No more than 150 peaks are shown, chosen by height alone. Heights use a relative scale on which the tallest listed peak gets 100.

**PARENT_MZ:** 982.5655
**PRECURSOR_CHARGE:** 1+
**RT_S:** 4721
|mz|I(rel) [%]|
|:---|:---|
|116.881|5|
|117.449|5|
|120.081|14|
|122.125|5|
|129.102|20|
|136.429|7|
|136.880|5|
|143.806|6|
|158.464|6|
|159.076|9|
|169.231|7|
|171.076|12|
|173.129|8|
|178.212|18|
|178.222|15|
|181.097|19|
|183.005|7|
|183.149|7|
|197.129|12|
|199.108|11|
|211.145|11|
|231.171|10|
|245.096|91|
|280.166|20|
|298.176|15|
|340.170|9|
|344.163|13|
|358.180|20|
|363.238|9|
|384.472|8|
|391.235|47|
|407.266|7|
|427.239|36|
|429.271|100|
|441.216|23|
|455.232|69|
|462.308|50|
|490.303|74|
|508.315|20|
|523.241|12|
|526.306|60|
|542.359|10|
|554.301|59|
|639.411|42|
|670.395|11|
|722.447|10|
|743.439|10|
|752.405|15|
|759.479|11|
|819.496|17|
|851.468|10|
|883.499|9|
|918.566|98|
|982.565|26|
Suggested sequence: VPM[Oxidation]PLPTVL
P(correct): 0.99
Next best: none
Chemical formula: C46H79N9O12S
Monoisotopic mass: 981.5569 Da
Cleavages seen: 7 of 8
From protein: DmX-like protein 2 (DMXL2, Q8TDJ6)
Protein positions: 482-490
Residues the ladder does not order: P6-T7
Peak annotations: b2 (197.13); y2 (231.17); b3-CH4SO (280.17); internal PTV (298.18); b3 (344.16); internal M[Oxidation]PL (358.18); y4 (429.27); b4 (441.22); internal PM[Oxidation]PL (455.23); b5-CH4SO (490.30); internal PLPTV (508.32); a5 (526.31); y5 (542.36); b5 (554.30); y6 (639.41); y7-CH4SO (722.45); b7 (752.41); y8-CH4SO (819.50); b8 (851.47); y8 (883.50); precursor-CH4SO (918.57); precursor (982.57)

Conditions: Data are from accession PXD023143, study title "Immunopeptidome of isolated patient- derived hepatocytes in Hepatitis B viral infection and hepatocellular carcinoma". Taxon: Homo sapiens. Conditions of this sample: extract: HLA-I bound peptides (immunoprecipitation). Was there a digestion step? No, the peptides were measured without protease treatment. MS2 spectra: HCD, acquired on Orbitrap Fusion Lumos.